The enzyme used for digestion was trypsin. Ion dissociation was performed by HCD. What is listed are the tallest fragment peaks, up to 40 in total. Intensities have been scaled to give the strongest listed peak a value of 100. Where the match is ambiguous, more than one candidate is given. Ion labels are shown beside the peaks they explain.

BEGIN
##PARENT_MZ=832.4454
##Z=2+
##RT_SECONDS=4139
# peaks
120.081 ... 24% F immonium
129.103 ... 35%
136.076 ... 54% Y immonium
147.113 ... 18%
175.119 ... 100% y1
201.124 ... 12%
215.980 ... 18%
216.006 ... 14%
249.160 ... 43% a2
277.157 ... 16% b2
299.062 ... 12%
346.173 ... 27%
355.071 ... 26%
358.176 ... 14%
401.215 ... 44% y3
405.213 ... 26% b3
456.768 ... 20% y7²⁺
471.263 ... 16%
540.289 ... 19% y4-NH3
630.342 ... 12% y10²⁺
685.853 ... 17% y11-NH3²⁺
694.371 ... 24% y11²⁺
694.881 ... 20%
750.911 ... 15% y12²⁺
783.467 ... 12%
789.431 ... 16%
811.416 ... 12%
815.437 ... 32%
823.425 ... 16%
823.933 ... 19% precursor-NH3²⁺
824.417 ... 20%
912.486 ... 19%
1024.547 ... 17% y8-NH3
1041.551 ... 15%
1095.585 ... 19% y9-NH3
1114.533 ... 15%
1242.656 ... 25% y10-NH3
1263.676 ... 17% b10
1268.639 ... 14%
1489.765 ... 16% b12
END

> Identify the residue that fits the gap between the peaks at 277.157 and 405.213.
Difference 128.056, in line with glutamine (Q) (residue mass 128.059).

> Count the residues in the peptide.
Its length is 13 residues.

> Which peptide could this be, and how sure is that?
{"YLQFAEELIRPER": 0.99}

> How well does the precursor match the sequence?
The calculated value is m/z 832.4438, and the resulting error is +2.0 ppm.

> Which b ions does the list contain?
b2, b3, b10 and b12.

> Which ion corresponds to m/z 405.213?
Identity of m/z 405.213: b3 - the first 3 residues (YLQ), charge 1+.

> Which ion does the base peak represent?
m/z 175.119 is y1: the last residue (R), charge 1+.